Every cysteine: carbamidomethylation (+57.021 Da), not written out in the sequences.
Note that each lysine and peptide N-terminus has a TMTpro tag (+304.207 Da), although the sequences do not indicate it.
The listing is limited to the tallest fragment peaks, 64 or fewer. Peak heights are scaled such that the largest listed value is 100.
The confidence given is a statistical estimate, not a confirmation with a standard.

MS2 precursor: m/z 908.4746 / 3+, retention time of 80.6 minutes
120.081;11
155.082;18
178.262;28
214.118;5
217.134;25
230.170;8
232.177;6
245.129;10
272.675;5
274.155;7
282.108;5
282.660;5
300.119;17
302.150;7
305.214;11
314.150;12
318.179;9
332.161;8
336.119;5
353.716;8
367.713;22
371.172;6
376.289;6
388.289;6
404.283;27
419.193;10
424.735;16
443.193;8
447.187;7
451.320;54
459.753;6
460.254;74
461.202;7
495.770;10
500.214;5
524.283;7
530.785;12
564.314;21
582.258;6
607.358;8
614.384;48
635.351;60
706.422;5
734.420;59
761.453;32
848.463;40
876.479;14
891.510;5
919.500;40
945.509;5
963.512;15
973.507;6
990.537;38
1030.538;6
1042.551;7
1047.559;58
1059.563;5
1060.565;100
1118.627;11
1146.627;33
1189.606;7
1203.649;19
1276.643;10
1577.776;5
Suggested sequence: VCAVNAAGVGPFSEPSDFYK (0.99)
Mods: only the fixed ones | Elemental formula: C111[13C]14H189N25[15N]4O36S | Error: +3.6 ppm | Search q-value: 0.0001 | From protein: Titin (Ttn, A2ASS6) | Protein positions: 28929-28948 | Measured neutral mass: 2722.402 Da | Order not shown by the fragments: P11-F12
Assigned peaks: 120.081 is imm F | 155.082 is int. GP | 214.118 is int. VN | 217.134 is int. PF-CO | 245.129 is int. PF | 282.108 is int. PSD-H2O | 300.119 is int. PSD | 302.150 is int. GPF | 305.214 is intact tag | 314.150 is int. PFS-H2O | 332.161 is int. PFS | 376.289 is a1 | 404.283 is b1 | 447.187 is int. PSDF | 451.320 is y1 | 461.202 is int. PFSE | 530.785 is y6++ | 564.314 is b2 | 607.358 is a3 | 614.384 is y2 | 635.351 is b3 | 706.422 is a4 | 734.420 is b4 | 761.453 is y3 | 848.463 is b5 | 876.479 is y4 | 891.510 is a6 | 919.500 is b6 | 945.509 is y5-H2O | 963.512 is y5 | 973.507 is b7-NH3 | 990.537 is b7 | 1030.538 is b8-NH3 | 1042.551 is y6-H2O | 1047.559 is b8 | 1060.565 is y6 | 1118.627 is a9 | 1146.627 is b9 | 1189.606 is y7 | 1203.649 is b10 | 1276.643 is y8 | 1577.776 is y11

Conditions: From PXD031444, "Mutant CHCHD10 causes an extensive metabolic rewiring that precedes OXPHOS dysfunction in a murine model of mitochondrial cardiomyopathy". The sample material stems from Mus musculus. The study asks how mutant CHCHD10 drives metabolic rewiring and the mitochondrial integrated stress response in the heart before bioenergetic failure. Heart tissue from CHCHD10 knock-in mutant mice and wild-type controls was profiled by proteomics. Experimental condition: material: heart. Proteolysis was carried out with trypsin. Fragmentation was carried out by HCD, with Orbitrap Fusion Lumos as the instrument.